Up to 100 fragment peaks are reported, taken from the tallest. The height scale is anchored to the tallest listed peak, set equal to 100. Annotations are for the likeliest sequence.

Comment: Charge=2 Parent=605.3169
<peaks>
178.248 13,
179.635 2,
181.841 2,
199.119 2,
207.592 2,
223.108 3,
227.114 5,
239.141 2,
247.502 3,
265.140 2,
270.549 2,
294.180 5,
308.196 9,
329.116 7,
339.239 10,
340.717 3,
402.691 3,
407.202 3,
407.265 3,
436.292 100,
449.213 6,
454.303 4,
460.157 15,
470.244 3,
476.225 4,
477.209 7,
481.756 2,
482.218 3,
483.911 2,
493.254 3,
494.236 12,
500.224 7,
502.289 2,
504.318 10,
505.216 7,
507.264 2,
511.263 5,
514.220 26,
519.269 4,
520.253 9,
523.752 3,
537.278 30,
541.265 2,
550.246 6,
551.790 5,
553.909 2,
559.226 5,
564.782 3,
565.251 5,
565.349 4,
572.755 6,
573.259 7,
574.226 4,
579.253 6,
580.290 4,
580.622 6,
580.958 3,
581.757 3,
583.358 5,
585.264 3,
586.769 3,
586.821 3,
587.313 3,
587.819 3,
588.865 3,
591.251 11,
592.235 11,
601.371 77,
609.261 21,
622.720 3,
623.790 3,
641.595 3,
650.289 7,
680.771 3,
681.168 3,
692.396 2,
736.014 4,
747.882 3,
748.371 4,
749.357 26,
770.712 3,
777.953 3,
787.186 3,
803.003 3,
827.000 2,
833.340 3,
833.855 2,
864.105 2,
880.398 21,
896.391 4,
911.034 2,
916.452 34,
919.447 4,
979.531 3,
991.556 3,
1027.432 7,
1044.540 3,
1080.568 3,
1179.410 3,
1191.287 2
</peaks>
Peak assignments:
mz,ion
294.180,y2
407.265,y3
504.318,y4
601.371,y5
407.202,b3
494.236,b4
609.261,b5
916.452,b8
1044.540,b9
227.114,b2-17
476.225,b4-18
477.209,b4-17
591.251,b5-18
592.235,b5-17
308.196,int. PPL
339.239,int. PLK
436.292,int. PPLK
Rank 1: RSYSDPPLKF (0.99)
Modified residues: none
Calculated monoisotopic mass: 1208.6190 Da
Mass error: +0.2 ppm
Bond coverage: 7 of 9
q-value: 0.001
Residues the ladder does not order: R1-Y3
Likely interfering peptide: TRNDYVM[Oxidation]MY [z=2] - y3 460.157, y4 559.226, b5 650.289, b6 749.357, b7 896.391, b8 1027.432

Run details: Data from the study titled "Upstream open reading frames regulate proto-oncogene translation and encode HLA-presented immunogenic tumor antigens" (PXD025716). The analysed material came from Homo sapiens. Enzyme: none (no digestion step). Spectra were acquired by CID fragmentation.